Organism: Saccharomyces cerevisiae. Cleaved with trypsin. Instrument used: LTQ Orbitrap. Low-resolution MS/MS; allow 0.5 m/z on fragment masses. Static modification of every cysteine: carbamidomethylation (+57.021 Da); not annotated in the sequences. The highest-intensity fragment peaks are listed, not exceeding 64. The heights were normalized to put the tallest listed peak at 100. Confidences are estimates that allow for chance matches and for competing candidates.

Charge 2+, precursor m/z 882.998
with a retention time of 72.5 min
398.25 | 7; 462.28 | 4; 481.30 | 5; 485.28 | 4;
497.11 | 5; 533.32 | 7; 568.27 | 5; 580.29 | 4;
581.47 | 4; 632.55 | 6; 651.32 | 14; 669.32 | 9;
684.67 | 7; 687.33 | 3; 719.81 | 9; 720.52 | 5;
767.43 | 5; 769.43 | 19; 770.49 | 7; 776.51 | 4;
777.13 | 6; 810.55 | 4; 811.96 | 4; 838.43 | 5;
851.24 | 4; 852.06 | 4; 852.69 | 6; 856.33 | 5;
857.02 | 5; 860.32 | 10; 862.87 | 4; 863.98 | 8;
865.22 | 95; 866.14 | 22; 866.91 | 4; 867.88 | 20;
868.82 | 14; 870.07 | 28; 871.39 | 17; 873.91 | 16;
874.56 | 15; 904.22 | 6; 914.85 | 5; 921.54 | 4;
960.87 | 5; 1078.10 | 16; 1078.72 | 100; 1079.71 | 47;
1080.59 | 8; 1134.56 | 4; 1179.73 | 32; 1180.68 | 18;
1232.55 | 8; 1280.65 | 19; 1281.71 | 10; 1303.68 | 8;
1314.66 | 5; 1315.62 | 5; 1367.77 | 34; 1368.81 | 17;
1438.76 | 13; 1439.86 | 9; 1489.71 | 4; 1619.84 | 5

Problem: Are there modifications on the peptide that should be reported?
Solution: The answer is no.

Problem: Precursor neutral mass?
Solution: Taking the proton mass 1.00728 off the m/z and then multiplying by 2 gives 1763.981 Da.

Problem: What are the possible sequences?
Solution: AAALASTTPLVHVASVEK
How sure: 0.99

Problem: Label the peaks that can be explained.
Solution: 398.25 b5, 462.28 y4, 485.28 b6, 533.32 y5, 568.27 b7-H2O, 669.32 b8-H2O, 684.67 y13^2+, 687.33 b8, 719.81 y14^2+, 769.43 y7, 770.49 y7 M+1, 776.51 y15^2+, 811.96 y16^2+, 873.91 precursor-H2O^2+, 1078.72 y10, 1079.71 y10 M+1, 1179.73 y11, 1180.68 y11 M+1, 1232.55 b13, 1280.65 y12, 1281.71 y12 M+1, 1303.68 b14, 1367.77 y13, 1368.81 y13 M+1, 1438.76 y14, 1439.86 y14 M+1, 1489.71 b16

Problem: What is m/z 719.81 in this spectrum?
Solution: Peak at m/z 719.81, assigned y14^2+: the last 14 residues (ASTTPLVHVASVEK), charge 2+.

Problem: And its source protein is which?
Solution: Cytochrome c peroxidase, mitochondrial (CCP1, P00431), residues 62 to 79.

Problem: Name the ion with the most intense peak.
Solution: m/z: 1078.72 | Ion: y10 | Description: the last 10 residues (PLVHVASVEK), charge 1+

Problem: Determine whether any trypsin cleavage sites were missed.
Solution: Zero missed sites.